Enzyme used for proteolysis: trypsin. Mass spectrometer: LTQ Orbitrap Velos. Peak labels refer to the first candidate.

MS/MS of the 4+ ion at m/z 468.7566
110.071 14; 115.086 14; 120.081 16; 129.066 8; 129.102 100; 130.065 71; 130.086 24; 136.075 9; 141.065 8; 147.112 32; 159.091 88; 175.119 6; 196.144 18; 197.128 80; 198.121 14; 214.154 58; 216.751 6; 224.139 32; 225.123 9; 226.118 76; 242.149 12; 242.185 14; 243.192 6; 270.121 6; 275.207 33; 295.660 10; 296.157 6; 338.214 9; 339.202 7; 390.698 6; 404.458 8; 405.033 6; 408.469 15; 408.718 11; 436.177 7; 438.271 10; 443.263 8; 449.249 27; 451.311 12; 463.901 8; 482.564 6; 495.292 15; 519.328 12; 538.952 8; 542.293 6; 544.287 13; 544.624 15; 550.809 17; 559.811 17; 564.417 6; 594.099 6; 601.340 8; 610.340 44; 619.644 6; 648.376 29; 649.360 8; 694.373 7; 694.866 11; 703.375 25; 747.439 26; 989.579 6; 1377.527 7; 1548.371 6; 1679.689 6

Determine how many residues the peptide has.
A total of 15 residues.

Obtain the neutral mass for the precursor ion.
1870.997 Da, the result of (m/z minus 1.00728) times 4.

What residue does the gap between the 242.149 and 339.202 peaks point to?
With a residue mass of 97.053, proline (P) matches the gap of 97.053.

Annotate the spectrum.
mz,ion
129.10,y1-H2O
130.09,y1-NH3
147.11,y1
159.09,immonium W
198.12,PQ-CO internal
214.15,a2
224.14,b2-H2O
225.12,b2-NH3
226.12,PQ internal
242.15,b2
242.19,IK internal
275.21,y2
339.20,b3
408.47,y13 4+
408.72,y13 4+ iso1
438.27,y7 2+
449.25,b4-H2O
495.29,y8 2+
519.33,y4
544.29,y13 3+
544.62,y13 3+ iso1
550.81,y9-H2O 2+
559.81,y9 2+
610.34,y10 2+
648.38,y5
694.37,y11-H2O 2+
694.87,y11-NH3 2+
703.38,y11 2+
747.44,y6
989.58,y8

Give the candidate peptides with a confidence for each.
QLPQWTENKVEMIKK
Conf.: confident